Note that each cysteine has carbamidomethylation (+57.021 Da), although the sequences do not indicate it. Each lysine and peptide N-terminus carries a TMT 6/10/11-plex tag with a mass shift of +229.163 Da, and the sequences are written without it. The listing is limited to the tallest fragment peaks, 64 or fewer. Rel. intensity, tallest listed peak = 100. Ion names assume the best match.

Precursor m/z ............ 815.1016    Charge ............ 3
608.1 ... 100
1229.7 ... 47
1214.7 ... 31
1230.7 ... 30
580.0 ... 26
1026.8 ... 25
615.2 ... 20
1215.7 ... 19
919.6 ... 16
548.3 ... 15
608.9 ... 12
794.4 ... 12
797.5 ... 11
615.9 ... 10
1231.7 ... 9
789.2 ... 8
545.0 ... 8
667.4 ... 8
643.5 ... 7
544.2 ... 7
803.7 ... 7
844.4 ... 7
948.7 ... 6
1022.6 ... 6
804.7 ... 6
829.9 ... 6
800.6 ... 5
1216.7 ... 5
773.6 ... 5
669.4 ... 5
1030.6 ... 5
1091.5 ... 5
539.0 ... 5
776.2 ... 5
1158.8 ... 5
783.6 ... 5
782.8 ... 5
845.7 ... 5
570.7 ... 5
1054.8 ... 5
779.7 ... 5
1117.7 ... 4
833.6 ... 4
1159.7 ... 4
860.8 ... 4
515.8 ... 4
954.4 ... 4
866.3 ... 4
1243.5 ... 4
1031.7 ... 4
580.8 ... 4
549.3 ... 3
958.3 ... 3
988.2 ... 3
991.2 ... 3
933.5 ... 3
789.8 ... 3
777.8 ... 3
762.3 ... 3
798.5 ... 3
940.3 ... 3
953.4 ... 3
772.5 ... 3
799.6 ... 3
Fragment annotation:
608.1: y11++
1229.7: b10
1214.7: y11
1230.7: b10 M+1
580.0: b9++
615.2: b10++
1215.7: y11 M+1
548.3: y4
643.5: y12++
844.4: b6
1030.6: b7
1158.8: b9
1117.7: y10
1159.7: b9 M+1
1031.7: b7 M+1
549.3: y4 M+1
933.5: y8
Rank 1: LNTTNAWGAAPPSLGSQPLYR
Est. probability: 90%
PTMs: only the fixed ones; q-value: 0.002; Source protein: Probable E3 ubiquitin-protein ligase DTX2 (DTX2, Q86UW9); Protein's organism: Homo sapiens; Order not shown by the fragments: L1-A6, G8-A9, P12-S13, L14-Q17, P18-R21

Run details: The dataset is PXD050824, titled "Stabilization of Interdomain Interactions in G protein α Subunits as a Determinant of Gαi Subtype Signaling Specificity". The sample analysed here came from Homo sapiens. The protein sample was treated with trypsin for digestion. Spectra were recorded on Orbitrap Fusion using CID fragmentation. The fragment scans are low resolution (about ±0.5 m/z).